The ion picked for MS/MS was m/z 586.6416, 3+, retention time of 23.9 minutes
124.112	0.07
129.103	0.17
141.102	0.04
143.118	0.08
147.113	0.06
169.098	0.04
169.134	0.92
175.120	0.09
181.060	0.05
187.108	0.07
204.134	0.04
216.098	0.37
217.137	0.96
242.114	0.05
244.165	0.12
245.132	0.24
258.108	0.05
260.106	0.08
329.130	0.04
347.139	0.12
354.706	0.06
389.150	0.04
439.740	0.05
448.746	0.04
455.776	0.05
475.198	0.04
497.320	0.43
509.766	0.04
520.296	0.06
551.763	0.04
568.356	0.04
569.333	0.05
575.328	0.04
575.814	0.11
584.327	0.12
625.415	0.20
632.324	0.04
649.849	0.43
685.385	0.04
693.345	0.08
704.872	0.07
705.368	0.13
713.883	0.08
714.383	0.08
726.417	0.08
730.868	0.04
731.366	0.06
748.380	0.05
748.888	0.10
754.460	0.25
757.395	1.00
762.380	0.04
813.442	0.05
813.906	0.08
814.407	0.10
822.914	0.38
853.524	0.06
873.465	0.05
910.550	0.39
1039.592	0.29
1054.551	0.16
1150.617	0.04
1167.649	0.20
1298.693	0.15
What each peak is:
  129.103 y1-H2O
  147.113 y1
  216.098 SQ internal
  217.137 a2
  244.165 y2
  245.132 b2
  258.108 QE internal
  260.106 QM internal
  329.130 MSQ-H2O internal
  347.139 MSQ internal
  389.150 MQE internal
  455.776 y8++
  475.198 SQMQ internal
  497.320 y4
  520.296 y9++
  575.328 y10-H2O++
  575.814 y10-NH3++
  584.327 y10++
  625.415 y5
  649.849 y11++
  704.872 y12-H2O++
  705.368 y12-NH3++
  713.883 y12++
  714.383 y12++ M+1
  748.380 y13-H2O++
  748.888 y13-NH3++
  754.460 y6
  757.395 y13++
  813.906 y14-H2O++
  814.407 y14-NH3++
  822.914 y14++
  853.524 y7
  910.550 y8
  1039.592 y9
  1150.617 y10-NH3
  1167.649 y10
  1298.693 y11
Peptide call: IMSQMQEGVEKPRPK - 0.99
Mods: none | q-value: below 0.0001 | Precursor neutral mass: 1756.903 Da | Order taken from the database: P12-R13

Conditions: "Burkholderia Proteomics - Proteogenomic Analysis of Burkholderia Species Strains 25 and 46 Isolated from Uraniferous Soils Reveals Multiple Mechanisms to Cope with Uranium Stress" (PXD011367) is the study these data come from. The biological material was derived from Burkholderia sp. H5.7(2011). Recorded for this sample: strain: SRS-46; genome: SAMN08567954; material: cells; treatment: untreated (no uranium); dose: 0 µM uranium; time: 1 day; medium: 4 M medium with 0.04% yeast extract. Protease: trypsin. Acquisition was done on Q Exactive.